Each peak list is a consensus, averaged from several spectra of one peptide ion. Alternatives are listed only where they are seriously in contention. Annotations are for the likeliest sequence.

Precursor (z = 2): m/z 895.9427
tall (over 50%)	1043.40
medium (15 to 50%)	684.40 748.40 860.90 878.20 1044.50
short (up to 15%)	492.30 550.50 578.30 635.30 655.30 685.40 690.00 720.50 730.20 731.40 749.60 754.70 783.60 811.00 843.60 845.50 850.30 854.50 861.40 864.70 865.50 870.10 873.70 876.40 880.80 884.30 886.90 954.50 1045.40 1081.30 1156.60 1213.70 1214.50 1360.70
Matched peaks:
mz,ion
492.30,y4
655.30,y5 +Y
1043.40,y8 +PYQ
1156.60,y9 +I
1213.70,y10 +G
1360.70,y11 +F
811.00,y13^2+ +IM[Oxidation]
860.90,y14^2+ +V
578.30,b5
635.30,b6 +G
748.40,b7 +I
845.50,b8 +P
720.50,a7
886.90,precursor-H2O^2+
749.60,b7 isotope
1044.50,y8 isotope
1214.50,y10 isotope
Match: AVIM[Oxidation]FGIPYQYTESR
How sure: 0.99
Other candidates: none
Modifications: oxidation on M4
Monoisotopic mass: 1789.8709 Da
Protein match: General transcription and DNA repair factor IIH helicase subunit XPD (rad15, P26659)
Location: 616-630
Organism: Schizosaccharomyces pombe
Order not shown by the fragments: I3-M4, Y9-Q10, T12-R15

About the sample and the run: The sample was prepared from Schizosaccharomyces pombe. Fragmentation was done with CID. Fragment masses are of low resolution, good to about 0.5 m/z.